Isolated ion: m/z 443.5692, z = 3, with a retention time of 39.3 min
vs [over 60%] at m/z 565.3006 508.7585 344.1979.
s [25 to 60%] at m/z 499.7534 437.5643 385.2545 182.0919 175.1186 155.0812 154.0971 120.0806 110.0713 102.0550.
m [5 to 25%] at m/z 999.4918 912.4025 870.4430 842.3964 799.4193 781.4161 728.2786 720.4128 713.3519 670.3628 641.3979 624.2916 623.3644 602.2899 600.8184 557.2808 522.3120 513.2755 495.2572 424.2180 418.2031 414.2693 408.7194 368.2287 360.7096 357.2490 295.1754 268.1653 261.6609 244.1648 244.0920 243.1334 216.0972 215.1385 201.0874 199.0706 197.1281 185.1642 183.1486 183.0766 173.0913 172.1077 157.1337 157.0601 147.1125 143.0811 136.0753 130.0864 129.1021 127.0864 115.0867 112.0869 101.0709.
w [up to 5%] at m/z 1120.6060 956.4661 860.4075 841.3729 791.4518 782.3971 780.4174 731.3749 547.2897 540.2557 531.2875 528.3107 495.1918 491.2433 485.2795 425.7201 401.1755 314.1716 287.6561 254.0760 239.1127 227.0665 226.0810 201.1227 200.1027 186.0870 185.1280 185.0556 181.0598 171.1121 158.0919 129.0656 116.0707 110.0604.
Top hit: QAIEAEIRNER [high, 99%]
Mods: none; Calculated monoisotopic mass: 1327.6844 Da; Precursor error: +1.0 ppm; Cleavages seen: 8 of 10; From protein: VCP (MEDL_2453, A0A8S3PVZ6); Residues: 606-616; Taxon: Mytilus edulis; Order not fixed by the main ion series: E4-A5, N9-E10
What each peak is:
a1: 101.0709
imm(E): 102.0550
imm(R-NH3): 112.0869
internal-AI-CO: 157.1337
y1-NH3: 158.0919
a2: 172.1077
internal-EA-CO: 173.0913
y1: 175.1186
b2-H2O: 182.0919
b2-NH3: 183.0766
internal-AI: 185.1280
b2: 200.1027
internal-EA: 201.0874
internal-IE-CO: 215.1385
internal-NE-CO: 216.0972
internal-NE-H2O: 226.0810
internal-IE: 243.1334
internal-NE: 244.0920
y4^2: 287.6561
b3-H2O: 295.1754
internal-AIE: 314.1716
y5^2: 344.1979
y3-NH3: 401.1755
y6^2: 408.7194
y3: 418.2031
b4-H2O: 424.2180
parent-H2O^3: 437.5643
b5-H2O: 495.2572
y8-H2O^2: 499.7534
y8^2: 508.7585
internal-EIRN: 513.2755
y4-NH3: 557.2808
y9^2: 565.3006
y10^2: 600.8184
b6-H2O: 624.2916
y5-NH3: 670.3628
y7-NH3: 870.4430
y8-NH3: 999.4918
Looks chimeric with: AASDTAHTDLAPTHPIR (4+), giving b2 143.0811, y3 385.2545, y4 522.3120, y5 623.3644, y6 720.4128, y7 791.4518, y10 1120.6060

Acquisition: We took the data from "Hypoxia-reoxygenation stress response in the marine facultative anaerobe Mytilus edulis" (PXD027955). Taxon: Mytilus edulis. Experimental condition: material: digestive gland mitochondria; extract: phosphoprotein enrichment; treatment: hypoxia-reoxygenation (10 min anoxia, 15 min reoxygenation). Enzyme: trypsin. Spectra from Q Exactive.